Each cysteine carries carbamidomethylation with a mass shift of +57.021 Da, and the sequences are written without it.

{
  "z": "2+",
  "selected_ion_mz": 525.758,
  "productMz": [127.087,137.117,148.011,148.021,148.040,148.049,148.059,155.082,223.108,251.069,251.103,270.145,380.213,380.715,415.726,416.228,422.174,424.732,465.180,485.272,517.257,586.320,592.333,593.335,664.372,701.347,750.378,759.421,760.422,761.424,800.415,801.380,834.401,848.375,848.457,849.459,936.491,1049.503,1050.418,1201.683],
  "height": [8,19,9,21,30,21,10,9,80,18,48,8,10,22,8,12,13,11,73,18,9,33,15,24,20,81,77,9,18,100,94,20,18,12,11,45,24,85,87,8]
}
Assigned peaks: [(223.108, "a2"), (251.103, "b2"), (485.272, "y5"), (586.320, "y6"), (701.347, "y7"), (800.415, "y8"), (848.375, "b9-H2O")]
ID: SYVDTGGVSR[Label:13C(6)15N(4)] (prob. 0.85); alternatively something else (prob. 0.15)
PTMs: a heavy SILAC label on R10 | Theoretical neutral mass: 1049.5017 Da | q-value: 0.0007

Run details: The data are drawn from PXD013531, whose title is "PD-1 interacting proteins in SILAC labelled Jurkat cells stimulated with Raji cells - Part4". Sample source (organism): Homo sapiens. The study identifies proteins that interact with PD-1 in Jurkat T cells expressing Twin-Strep-tagged PD-1 after contact with SILAC heavy-labelled Raji B cells, expressing or lacking PD-L1, that present the superantigen SEE. Cells were analysed before stimulation and after 2 min of stimulation, in three independent replicates. Sample details: strain: Jurkat T cells with heavy-labelled Raji B cells; material: PD-1-OST affinity-purified complexes from cell lysate; extract: Strep-Tactin affinity purification. Cleavage enzyme: trypsin. MS instrument: Orbitrap Fusion Lumos. Where isotope peaks gave a fragment's charge, it was converted to its singly charged m/z.